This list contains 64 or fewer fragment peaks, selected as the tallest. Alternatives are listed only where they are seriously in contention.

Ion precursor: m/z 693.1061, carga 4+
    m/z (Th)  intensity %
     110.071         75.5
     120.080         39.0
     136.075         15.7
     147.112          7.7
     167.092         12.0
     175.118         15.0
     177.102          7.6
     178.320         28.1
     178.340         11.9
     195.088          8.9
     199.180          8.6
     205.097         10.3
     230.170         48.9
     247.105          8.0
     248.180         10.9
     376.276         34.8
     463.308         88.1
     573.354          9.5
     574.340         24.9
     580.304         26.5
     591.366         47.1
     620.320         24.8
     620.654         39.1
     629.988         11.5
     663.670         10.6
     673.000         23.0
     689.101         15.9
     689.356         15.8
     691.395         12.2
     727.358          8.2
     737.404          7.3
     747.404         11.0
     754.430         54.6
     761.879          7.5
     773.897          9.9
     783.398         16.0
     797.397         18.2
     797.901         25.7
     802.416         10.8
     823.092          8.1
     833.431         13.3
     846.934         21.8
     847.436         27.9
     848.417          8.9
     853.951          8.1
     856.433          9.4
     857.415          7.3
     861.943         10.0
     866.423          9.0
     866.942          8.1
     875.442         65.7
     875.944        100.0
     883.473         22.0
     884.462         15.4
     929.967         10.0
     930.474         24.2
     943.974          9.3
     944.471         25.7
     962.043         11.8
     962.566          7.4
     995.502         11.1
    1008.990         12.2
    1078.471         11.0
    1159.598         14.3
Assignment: FGVEQDRMDK(+229.16)SAVGHEYQSK(+229.16)
Confidence in the match: 99%
Formula: C114[13C]8H191N31[15N]2O38S | Theoretical neutral mass: 2768.3958 Da | Mass error: -0.2 ppm | Cleavages seen: 11 of 19 | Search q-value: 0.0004 | Taxon: Homo sapiens | Neutral mass: 2768.395 Da | Order not shown by the fragments: F1-G2, V3-D9, K10-S11
Annotation: imm H 110.071, imm F 120.080, imm Y 136.075, int GH-CO 167.092, a2 177.102, int GH 195.088, b2 205.097, cleaved tag 230.170, y1 376.276, y2 463.308, y3-H2O 573.354, y3-NH3 574.340, y8-NH3²⁺ 580.304, y3 591.366, y4-NH3 737.404, y4 754.430, b11²⁺ 761.879, b12²⁺ 797.397, b12²⁺ isotope 797.901, b13²⁺ 846.934, b13²⁺ isotope 847.436, b14²⁺ 875.442, b14²⁺ isotope 875.944, y5 883.473, b15²⁺ 943.974, b9 1078.471, y8-NH3 1159.598

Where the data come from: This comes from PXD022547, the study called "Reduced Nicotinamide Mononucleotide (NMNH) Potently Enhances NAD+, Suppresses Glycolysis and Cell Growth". Sample species: Homo sapiens. Peptides were generated by digestion with trypsin. Fragment spectra were generated by HCD and measured on Orbitrap Fusion Lumos.